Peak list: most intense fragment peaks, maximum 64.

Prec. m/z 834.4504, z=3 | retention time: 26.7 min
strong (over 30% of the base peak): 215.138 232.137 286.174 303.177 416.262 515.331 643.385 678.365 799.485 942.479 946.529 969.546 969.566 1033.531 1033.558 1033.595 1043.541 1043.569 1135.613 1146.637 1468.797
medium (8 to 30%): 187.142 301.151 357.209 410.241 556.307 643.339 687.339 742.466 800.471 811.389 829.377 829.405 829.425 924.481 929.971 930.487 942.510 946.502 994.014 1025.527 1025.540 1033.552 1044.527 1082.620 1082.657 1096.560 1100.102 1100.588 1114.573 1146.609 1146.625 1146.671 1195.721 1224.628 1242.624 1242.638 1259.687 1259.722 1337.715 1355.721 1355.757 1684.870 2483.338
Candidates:
* TLAAAQSADITAQLLSM(ox)GVQVIAGR [confident]
Formula: C106H185N31O36S | Theoretical neutral mass: 2500.3319 Da | Mass error: -1.0 ppm | Explained intensity: 61% | Cleavages seen: 20 of 24 | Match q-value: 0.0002
Annotation:
ion	m/z
a2	187.142
b2	215.138
y2	232.137
b3	286.174
internal TAQ	301.151
y3	303.177
b4	357.209
b5-H2O	410.241
y4	416.262
y5	515.331
b6	556.307
b7	643.339
y6	643.385
y7	742.466
y8	799.485
b9-H2O	811.389
b9	829.405
b10-H2O	924.481
b10	942.479
y9	946.502
y10-CH4SO	969.546
b11-H2O	1025.527
y10	1033.552
b11	1043.541
b12-H2O	1096.560
b12	1114.573
y23-NH3(2+)	1135.613
y11	1146.625
y12-CH4SO	1195.721
b13-H2O	1224.628
b13	1242.638
y12	1259.722
b14-H2O	1337.715
b14	1355.721
b15	1468.797
b17-H2O	1684.870

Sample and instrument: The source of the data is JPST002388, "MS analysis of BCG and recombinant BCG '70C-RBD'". Sample details: organism: Mycobacterium bovis BCG; medium: Sauton medium; extract: SDS-PAGE gel band, in-gel trypsin digest. Enzyme: trypsin. Which instrument? TripleTOF 5600.